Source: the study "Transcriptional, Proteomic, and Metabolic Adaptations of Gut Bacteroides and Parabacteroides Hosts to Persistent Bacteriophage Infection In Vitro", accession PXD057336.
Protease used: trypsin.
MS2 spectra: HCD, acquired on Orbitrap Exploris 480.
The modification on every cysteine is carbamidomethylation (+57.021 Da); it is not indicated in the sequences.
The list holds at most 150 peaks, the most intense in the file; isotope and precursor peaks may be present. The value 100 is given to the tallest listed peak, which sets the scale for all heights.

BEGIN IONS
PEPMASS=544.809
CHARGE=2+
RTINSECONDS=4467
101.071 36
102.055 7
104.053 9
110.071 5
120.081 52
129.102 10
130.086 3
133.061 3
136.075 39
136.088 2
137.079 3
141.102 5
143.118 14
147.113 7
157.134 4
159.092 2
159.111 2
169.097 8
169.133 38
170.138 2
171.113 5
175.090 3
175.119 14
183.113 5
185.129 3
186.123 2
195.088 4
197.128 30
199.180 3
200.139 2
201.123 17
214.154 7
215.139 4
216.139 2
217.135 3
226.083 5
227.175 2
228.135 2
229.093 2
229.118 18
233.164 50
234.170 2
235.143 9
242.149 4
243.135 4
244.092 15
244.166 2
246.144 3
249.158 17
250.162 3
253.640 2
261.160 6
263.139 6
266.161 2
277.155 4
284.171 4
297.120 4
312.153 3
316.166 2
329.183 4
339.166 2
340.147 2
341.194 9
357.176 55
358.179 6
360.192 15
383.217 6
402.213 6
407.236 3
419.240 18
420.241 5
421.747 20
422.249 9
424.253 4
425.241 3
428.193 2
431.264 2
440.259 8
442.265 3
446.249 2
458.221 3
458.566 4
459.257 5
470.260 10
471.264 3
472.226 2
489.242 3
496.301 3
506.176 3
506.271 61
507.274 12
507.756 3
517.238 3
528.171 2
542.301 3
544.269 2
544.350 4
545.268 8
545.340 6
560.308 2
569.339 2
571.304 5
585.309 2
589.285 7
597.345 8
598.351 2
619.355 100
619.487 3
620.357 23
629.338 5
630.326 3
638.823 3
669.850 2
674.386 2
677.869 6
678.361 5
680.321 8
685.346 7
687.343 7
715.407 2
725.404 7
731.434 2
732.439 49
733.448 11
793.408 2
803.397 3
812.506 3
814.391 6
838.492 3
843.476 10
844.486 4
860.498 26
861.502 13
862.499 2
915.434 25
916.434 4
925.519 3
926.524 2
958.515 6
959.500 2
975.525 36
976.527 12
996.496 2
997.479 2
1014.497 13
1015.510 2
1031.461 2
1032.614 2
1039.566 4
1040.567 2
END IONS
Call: IDQIISPFR
Estimated probability: 99%
Bonds covered: 7 of 8
Observed mass: 1087.603 Da
Order not shown by the fragments: P7-F8
Marked peaks:
y5: 619.36
y4: 506.27
b3: 357.18
imm F: 120.08
y6: 732.44
imm Q: 101.07
y8: 975.53
y7: 860.50
y5 iso1: 620.36
y7-H2O(2+): 421.75
b2: 229.12
y3: 419.24
a2: 201.12
internal DQ: 244.09
y1: 175.12
y7 iso1: 861.50
y4 iso1: 507.27
y8 iso1: 976.53
y6 iso1: 733.45
b4: 470.26
y7-NH3: 843.48
y7-H2O(2+) iso1: 422.25
internal QI-CO: 214.15
b3 iso1: 358.18
y3-NH3: 402.21
y3 iso1: 420.24
internal QI: 242.15
y7-NH3 iso1: 844.49
a3: 329.18
y4-NH3: 489.24
internal II-CO: 199.18
b4 iso1: 471.26
a4: 442.27
b3-H2O: 339.17
y6-NH3: 715.41
y7 iso2: 862.50
y4(2+): 253.64
b3-NH3: 340.15
internal II: 227.18
Probably mixed in: FIPVYVTENMVGHK/3 at m/z 545.28, with y1 147.11, b2 261.16, y2 284.17, y3 341.19, y4 440.26, y5 571.30, y6 685.35, y7 814.39, y8 915.43, y9 1014.50